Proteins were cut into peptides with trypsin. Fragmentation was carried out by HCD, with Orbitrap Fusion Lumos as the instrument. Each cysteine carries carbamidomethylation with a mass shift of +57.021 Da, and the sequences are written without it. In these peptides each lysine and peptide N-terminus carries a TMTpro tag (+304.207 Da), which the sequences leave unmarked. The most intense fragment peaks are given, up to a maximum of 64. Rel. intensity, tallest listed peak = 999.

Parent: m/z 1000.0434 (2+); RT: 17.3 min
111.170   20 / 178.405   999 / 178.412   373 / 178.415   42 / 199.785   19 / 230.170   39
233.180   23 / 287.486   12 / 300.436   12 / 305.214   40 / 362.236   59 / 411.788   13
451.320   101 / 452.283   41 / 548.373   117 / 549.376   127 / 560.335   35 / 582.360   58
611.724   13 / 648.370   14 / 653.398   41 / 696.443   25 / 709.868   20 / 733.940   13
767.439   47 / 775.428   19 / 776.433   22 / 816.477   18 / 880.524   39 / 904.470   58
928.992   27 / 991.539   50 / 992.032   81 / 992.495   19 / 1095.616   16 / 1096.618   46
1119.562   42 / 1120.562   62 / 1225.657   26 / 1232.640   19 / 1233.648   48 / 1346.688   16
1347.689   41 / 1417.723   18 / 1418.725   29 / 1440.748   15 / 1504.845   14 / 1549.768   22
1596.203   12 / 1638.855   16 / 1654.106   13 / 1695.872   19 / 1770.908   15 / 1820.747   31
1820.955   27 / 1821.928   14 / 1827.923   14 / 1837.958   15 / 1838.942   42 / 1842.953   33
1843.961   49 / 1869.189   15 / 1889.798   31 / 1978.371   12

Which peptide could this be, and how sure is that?
GPTSQESQLNAMK 0.99

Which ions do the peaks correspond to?
| m/z | ion |
|---|---|
| 451.320 | y1 |
| 582.360 | y2 |
| 653.398 | y3 |
| 767.439 | y4 |
| 880.524 | y5 |
| 1095.616 | y7 |
| 362.236 | b1 |
| 560.335 | b3 |
| 775.428 | b5 |
| 904.470 | b6 |
| 1119.562 | b8 |
| 1232.640 | b9 |
| 1346.688 | b10 |
| 1417.723 | b11 |
| 305.214 | tag ion |
| 1418.725 | b11 iso1 |